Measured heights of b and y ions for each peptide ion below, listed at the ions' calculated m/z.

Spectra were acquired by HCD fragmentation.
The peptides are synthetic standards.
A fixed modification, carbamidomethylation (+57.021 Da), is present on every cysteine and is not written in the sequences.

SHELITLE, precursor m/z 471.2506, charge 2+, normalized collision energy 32
148.060  100% = y1; 225.098  42% = b2
261.145  32% = y2; 341.182  4% = b6 2+
354.141  82% = b3; 362.192  3% = y3
467.225  90% = b4; 580.309  39% = b5
681.357  38% = b6; 794.441  4% = b7

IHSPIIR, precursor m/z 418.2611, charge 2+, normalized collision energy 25
175.119  5% = y1; 251.150  46% = b2
338.182  12% = b3; 361.719  63% = y6 2+
498.340  35% = y4; 585.372  100% = y5
722.431  4% = y6

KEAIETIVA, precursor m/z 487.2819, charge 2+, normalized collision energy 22
189.123  30% = y2; 336.682  2% = b6 2+
393.224  18% = b7 2+; 442.266  3% = b4
442.758  19% = b8 2+; 571.309  2% = b5
672.356  16% = b6; 785.440  100% = b7
884.509  13% = b8

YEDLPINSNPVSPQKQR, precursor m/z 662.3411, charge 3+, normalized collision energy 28
175.119  2% = y1; 293.113  20% = b2
303.178  2% = y2; 372.212  2% = y6 2+
408.140  51% = b3; 470.272  5% = y8 2+
521.224  4% = b4; 527.294  2% = y9 2+
570.810  2% = y10 2+; 627.831  12% = y11 2+
656.384  9% = y5; 684.373  5% = y12 2+
732.900  100% = y13 2+; 743.416  11% = y6
789.442  10% = y14 2+; 842.484  2% = y7
846.955  25% = y15 2+; 911.476  5% = y16 2+
939.537  20% = y8; 1053.580  4% = y9
1140.612  3% = y10; 1254.655  3% = y11

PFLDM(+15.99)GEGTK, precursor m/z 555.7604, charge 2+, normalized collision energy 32
147.113  19% = y1; 245.128  100% = b2
248.160  6% = y2; 305.182  23% = y3
358.213  14% = b3; 433.700  3% = y8 2+
434.225  3% = y4; 473.239  18% = b4
491.246  16% = y5; 507.234  8% = y9 2+
620.275  5% = b5; 638.281  28% = y6
677.296  1% = b6; 753.308  47% = y7
806.339  4% = b7; 863.360  3% = b8
866.392  92% = y8; 964.408  2% = b9
1013.461  53% = y9

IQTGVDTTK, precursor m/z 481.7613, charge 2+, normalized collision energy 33
147.113  13% = y1; 242.150  29% = b2
248.160  14% = y2; 310.666  3% = y6 2+
343.198  2% = b3; 349.208  29% = y3
425.219  3% = y8 2+; 464.235  35% = y4
563.304  8% = y5; 620.325  34% = y6
721.373  100% = y7; 849.431  9% = y8

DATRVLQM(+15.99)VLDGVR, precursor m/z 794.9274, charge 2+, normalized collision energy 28
175.119  11% = y1; 331.209  100% = y3
444.220  3% = b4; 446.236  3% = y4
466.237  2% = b8 2+; 515.771  1% = b9 2+
543.289  2% = b5; 559.320  2% = y5
701.895  2% = y12 2+; 737.414  60% = y13 2+
784.431  2% = b7; 933.482  3% = y8
1030.535  2% = b9; 1143.619  4% = b10
1145.635  2% = y10; 1258.646  54% = b11
1315.667  2% = b12; 1414.736  4% = b13

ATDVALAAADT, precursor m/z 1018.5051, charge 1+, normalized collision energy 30
173.092  7% = b2; 235.092  7% = y2
288.119  47% = b3; 387.187  70% = b4
448.204  6% = y5; 458.225  100% = b5
561.288  6% = y6; 571.309  69% = b6
642.346  82% = b7; 713.383  39% = b8
784.420  11% = b9

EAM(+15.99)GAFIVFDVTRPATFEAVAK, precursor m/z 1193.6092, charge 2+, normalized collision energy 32
147.113  38% = y1; 201.087  10% = b2
218.150  96% = y2; 317.218  42% = y3
348.122  17% = b3; 388.255  54% = y4
405.144  23% = b4; 476.181  65% = b5
517.298  17% = y5; 623.249  79% = b6
645.364  8% = y12 2+; 664.366  15% = y6
736.333  50% = b7; 765.414  10% = y7
776.412  4% = y14 2+; 825.946  8% = y15 2+
835.402  23% = b8; 882.488  15% = y16 2+
933.504  48% = y9; 956.022  25% = y17 2+
982.470  4% = b9; 991.541  8% = y18 2+
1020.052  23% = y19 2+; 1035.504  8% = b19 2+
1085.038  4% = b20 2+; 1089.605  23% = y10
1093.569  10% = y20 2+; 1129.088  6% = y21 2+
1190.653  33% = y11; 1289.721  62% = y12
1404.748  44% = y13; 1453.714  19% = b13
1551.817  98% = y14; 1650.885  100% = y15
1722.852  4% = b16; 1763.969  40% = y16
1911.037  25% = y17; 1998.963  4% = b18

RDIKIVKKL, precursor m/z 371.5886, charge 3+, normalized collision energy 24
132.102  8% = y1; 244.184  2% = y4 2+
257.161  5% = b4 2+; 260.197  16% = y2
272.135  100% = b2; 300.726  15% = y5 2+
313.703  16% = b5 2+; 363.237  4% = b6 2+
364.773  14% = y6 2+; 385.219  19% = b3
388.292  10% = y3; 421.315  89% = y7 2+
427.285  12% = b7 2+; 487.360  29% = y4
491.332  18% = b8 2+; 513.314  37% = b4
600.444  36% = y5; 626.398  2% = b5
725.467  6% = b6; 728.539  5% = y6
853.562  4% = b7

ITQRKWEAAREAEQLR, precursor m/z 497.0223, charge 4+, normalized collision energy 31
175.119  4% = y1; 215.139  3% = b2
391.539  2% = y10 3+; 407.240  3% = b6 2+
416.262  2% = y3; 471.761  2% = b7 2+
486.765  2% = y8 2+; 522.283  12% = y9 2+
548.297  4% = y13 3+; 586.805  12% = y10 2+
590.983  33% = y14 3+; 616.341  1% = y5
624.666  100% = y15 3+; 627.394  2% = b5
679.844  4% = y11 2+; 743.892  1% = y12 2+

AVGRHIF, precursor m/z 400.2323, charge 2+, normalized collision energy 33
166.086  14% = y1; 171.113  17% = b2
261.151  16% = b5 2+; 279.170  5% = y2
317.693  4% = b6 2+; 364.714  9% = y6 2+
384.235  50% = b4; 416.229  7% = y3
521.294  81% = b5; 629.352  100% = y5
634.378  6% = b6; 728.420  19% = y6